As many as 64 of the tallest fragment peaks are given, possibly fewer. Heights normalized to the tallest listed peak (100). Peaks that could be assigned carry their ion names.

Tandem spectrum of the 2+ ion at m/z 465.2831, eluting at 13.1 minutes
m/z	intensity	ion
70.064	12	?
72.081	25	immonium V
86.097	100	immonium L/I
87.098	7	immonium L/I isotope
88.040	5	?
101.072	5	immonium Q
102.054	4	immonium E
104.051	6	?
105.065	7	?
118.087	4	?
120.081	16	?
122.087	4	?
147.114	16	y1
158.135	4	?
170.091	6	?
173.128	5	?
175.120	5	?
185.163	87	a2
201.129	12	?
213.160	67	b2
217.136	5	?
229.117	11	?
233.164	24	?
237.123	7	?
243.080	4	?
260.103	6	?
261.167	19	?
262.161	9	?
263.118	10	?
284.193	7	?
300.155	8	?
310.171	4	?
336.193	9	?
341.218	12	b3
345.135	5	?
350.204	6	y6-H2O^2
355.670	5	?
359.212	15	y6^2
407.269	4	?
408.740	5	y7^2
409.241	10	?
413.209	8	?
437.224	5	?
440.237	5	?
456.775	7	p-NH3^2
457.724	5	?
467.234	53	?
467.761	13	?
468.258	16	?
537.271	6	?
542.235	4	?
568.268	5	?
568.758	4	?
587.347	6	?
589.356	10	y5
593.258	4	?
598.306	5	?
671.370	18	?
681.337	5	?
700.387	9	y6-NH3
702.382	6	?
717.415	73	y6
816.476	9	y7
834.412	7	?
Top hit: LVQSELIK (0.85); alternatively another sequence or form (0.15)
Calculated mass: 928.5593 Da; Intensity explained: 53%; Bonds covered: 4 of 7; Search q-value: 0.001; Source protein: Signal recognition particle protein (ffh, G4T224); Protein positions: 77-84; Measured neutral mass: 928.552 Da; Stretches of unproven order: S4-I7

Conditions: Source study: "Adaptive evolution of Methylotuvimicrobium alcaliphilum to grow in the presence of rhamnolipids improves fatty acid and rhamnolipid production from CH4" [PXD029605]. Species sampled: Methylotuvimicrobium alcaliphilum 20Z. Recorded for this sample: material: cells; medium: Pi medium with methane. Digestion: trypsin. The experiment used 6550 iFunnel Q-TOF LC/MS as its mass spectrometer.